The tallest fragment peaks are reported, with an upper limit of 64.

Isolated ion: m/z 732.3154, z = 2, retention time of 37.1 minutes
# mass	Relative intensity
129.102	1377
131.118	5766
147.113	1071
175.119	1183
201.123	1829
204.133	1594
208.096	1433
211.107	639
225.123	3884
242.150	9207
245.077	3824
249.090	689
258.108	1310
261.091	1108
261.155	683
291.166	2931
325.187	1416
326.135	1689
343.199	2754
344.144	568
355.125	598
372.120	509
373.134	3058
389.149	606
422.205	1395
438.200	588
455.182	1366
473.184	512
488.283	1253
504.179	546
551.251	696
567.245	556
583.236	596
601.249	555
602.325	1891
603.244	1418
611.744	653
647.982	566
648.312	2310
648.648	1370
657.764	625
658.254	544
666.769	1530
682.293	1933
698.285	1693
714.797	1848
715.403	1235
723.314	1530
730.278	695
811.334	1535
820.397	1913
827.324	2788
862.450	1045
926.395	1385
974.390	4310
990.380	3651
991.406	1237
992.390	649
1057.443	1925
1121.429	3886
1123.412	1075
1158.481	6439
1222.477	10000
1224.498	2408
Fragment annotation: y10 1222.477; b2 242.150; y10-CH4SO 1158.481; y9 1121.429; b2-NH3 225.123; y8 990.380; y3 291.166; y7 827.324; b3 343.199; y6 698.285; y2 204.133; y11-H2O(2+) 666.769; prec-H2O(2+) 723.314; b3-H2O 325.187; y4 422.205; y8-CH4SO 926.395; y1-H2O 129.102; int(EM) 261.091; y1 147.113; y5 551.251; y10(2+) 611.744
Sequence: LQTMYEM[Oxidation]EMSGK
Reliability: low, 40%
Alternative assignments: LQTMYEMEM[Oxidation]SGK (very low, 30%); LQTM[Oxidation]YEMEMSGK (very low, 30%)
Protein: Mitochondrial ornithine transporter 2 (SLC25A2, Q9BXI2) | Location: 134-145

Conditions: Biological source: Homo sapiens. Enzymatic digestion was performed using trypsin. For these spectra the fragmentation method was HCD.